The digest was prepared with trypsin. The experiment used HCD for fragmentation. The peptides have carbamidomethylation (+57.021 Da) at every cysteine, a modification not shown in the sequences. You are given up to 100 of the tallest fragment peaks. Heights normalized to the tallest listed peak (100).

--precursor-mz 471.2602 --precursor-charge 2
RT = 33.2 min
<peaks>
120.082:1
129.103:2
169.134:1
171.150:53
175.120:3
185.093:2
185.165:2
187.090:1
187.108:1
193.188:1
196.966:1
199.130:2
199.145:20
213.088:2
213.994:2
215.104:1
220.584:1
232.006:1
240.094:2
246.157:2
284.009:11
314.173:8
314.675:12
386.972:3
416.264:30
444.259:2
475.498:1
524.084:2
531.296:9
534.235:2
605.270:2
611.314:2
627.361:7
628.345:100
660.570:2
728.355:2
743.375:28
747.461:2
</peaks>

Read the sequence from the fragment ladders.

Precursor record: m/z 471.2602 | charge 2+ | neutral mass 940.506 Da.

From a start of water plus a proton (19.018), the y ions read from the C-terminal end:
y1 175.120: +156.102 = R
y2 246.157: +71.037 = A
y4 416.264: +170.107 = a gap consistent with A + V, or G + L/I
y5 531.296: +115.032 = possibly D
y6 628.345: +97.049 = P
y7 743.375: +115.030 = D
Last y ion to whole peptide (MH+): 198.14 = possibly V + V

From the N-terminus, the b series, with one proton (1.007) as its origin:
b2 199.145: +198.138 = possibly V + V
b3 314.173: +115.028 = D

These steps get as far as [198.138]DP[115.032][170.107]AR, leaving the gaps open.

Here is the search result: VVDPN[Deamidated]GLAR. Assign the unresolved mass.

VV accounts for the 198.138 gap (calc. 198.137).
N[Deamidated] accounts for the 115.032 gap (calc. 115.027).
GL accounts for the 170.107 gap (calc. 170.106).
Calculated mass 940.498 Da; observed 940.506 Da.

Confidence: 99%
Assigned peaks: a2+ 171.150 | y1+ 175.120 | int. DP-CO 185.093 | int. VD-CO 187.108 | b2+ 199.145 | int. DP 213.088 | int. VD 215.104 | y2+ 246.157 | b3+ 314.173 | y6++ 314.675 | y4+ 416.264 | y5+ 531.296 | y6-NH3+ 611.314 | y6+ 628.345 | y7+ 743.375